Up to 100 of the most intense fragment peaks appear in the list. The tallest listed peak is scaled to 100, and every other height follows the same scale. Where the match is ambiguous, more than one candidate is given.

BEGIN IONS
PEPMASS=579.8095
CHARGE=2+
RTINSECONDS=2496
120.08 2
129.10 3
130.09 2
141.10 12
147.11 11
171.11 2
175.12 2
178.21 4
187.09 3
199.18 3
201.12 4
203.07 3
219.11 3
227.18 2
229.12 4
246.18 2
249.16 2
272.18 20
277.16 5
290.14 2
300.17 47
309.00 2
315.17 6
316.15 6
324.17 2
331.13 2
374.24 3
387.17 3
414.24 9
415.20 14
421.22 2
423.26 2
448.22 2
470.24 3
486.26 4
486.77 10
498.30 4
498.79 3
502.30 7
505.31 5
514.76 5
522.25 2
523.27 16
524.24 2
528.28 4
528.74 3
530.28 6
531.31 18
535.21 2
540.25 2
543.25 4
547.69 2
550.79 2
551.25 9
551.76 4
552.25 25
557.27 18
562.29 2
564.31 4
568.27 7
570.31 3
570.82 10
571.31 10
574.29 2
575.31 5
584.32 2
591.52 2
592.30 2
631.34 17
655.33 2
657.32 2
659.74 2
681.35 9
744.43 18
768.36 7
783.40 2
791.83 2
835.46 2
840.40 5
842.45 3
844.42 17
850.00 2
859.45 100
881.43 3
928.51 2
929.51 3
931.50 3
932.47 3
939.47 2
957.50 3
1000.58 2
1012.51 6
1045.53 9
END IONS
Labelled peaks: 147.11: y1 +K | 246.18: y2 +V | 374.24: y3 +Q | 502.30: y4 +Q | 631.34: y5 +E | 744.43: y6 +L | 859.45: y7 +D | 1045.53: y8 +W | 523.27: y8^2+ | 300.17: b2 +LW | 415.20: b3 +D | 528.28: b4 +L | 657.32: b5 +E | 1012.51: b8 +QQV | 129.10: y1-H2O | 130.09: y1-NH3 | 514.76: y8-NH3^2+ | 768.36: b6-NH3 | 272.18: a2 | 201.12: int DL-CO | 229.12: int DL
Proposed peptide: LWDLEQQVK
Reliability: 0.99
Lower-ranked matches: none in contention
Modified residues: none; Calculated monoisotopic mass: 1157.6081 Da; Mass error: -3.1 ppm; Explained intensity: 48%; Cleavages seen: 8 of 8; Observed mass: 1157.604 Da; Order taken from the database: none

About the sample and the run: The sample: run type: standard. The method of fragmentation was HCD. Origin: chemical peptide synthesis.